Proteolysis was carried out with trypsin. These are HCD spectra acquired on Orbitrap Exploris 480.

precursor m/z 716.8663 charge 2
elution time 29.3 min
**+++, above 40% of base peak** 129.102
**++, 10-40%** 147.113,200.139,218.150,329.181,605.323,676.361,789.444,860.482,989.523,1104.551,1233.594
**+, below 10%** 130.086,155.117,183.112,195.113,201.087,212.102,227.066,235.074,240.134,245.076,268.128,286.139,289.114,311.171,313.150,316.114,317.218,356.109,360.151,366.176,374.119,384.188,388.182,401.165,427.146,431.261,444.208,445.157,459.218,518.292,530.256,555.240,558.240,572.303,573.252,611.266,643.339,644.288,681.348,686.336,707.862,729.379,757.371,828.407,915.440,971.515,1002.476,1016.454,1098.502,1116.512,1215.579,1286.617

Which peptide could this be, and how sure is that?
AKEDEALASSNVAK
Match confidence: 0.99

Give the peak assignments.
[(129.10, "y1-H2O"), (1233.59, "y12"), (676.36, "y7"), (200.14, "b2"), (1104.55, "y11"), (789.44, "y8"), (860.48, "y9"), (218.15, "y2"), (605.32, "y6"), (147.11, "y1"), (989.52, "y10"), (329.18, "b3"), (681.35, "y13 2+"), (444.21, "b4"), (518.29, "y5"), (1215.58, "b12"), (644.29, "b6"), (1116.51, "b11"), (828.41, "b8"), (573.25, "b5"), (757.37, "b7"), (130.09, "y1-NH3"), (311.17, "b3-H2O"), (431.26, "y4"), (317.22, "y3"), (183.11, "b2-NH3"), (356.11, "EDE-H2O internal"), (1098.50, "b11-H2O"), (707.86, "precursor-H2O 2+"), (316.11, "DEA internal"), (374.12, "EDE internal"), (245.08, "ED internal"), (555.24, "b5-H2O"), (201.09, "EA internal"), (445.16, "EDEA internal"), (388.18, "SSNV internal"), (729.38, "a7"), (915.44, "b9"), (1286.62, "b13"), (289.11, "SSN internal"), (1002.48, "b10"), (971.52, "y10-H2O"), (360.15, "ASSN internal"), (227.07, "ED-H2O internal")]

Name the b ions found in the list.
b2, b3, b4, b5, b6, b7, b8, b9, b10, b11, b12 and b13.